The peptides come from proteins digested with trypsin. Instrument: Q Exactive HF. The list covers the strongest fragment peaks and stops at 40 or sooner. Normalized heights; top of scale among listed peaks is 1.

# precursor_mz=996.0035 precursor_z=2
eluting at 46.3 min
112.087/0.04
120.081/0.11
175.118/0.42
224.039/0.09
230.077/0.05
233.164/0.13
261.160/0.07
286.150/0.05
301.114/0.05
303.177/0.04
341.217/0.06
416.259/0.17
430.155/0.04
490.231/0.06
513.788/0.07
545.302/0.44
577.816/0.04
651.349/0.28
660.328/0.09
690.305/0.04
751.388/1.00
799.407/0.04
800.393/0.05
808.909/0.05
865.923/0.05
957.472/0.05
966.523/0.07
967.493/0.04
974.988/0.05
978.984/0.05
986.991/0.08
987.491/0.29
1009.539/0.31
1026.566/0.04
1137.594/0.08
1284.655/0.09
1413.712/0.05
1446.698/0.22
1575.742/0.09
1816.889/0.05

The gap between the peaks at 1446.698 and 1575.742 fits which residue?
gap=129.044; residue=glutamate (E); residue mass=129.043

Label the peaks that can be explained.
y1 +R = 175.118, y2 +Q = 303.177, y3 +L = 416.259, y4 +E = 545.302, y5 +D = 660.328, y8 +PLR = 1026.566, y8(2+) = 513.788, y9(2+) +Q = 577.816, y10(2+) +F = 651.349, y12(2+) +AE = 751.388, y13(2+) +D = 808.909, y14(2+) +N = 865.923, b2 +LF = 261.160, b4 +ND = 490.231, b6 +AE = 690.305, b12 = 1446.698, b13 +E = 1575.742, b15 +LQ = 1816.889, y2-NH3 = 286.150, y6-NH3 = 799.407, y8-NH3 = 1009.539, y9-NH3 = 1137.594, y10-NH3 = 1284.655, y11-NH3 = 1413.712, y13-NH3(2+) = 800.393, a2 = 233.164, prec-H2O(2+) = 986.991, prec-NH3(2+) = 987.491, int(ND) = 230.077, int(NDA) = 301.114, int(NDAE) = 430.155, imm. R-NH3 = 112.087, imm. F = 120.081

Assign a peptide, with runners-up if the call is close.
LFNDAEFQPLRDELQR 99%

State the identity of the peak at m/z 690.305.
Identity of m/z 690.305: b6 - the first 6 residues (LFNDAE), charge 1+.

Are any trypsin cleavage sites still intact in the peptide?
missed=1; after R11.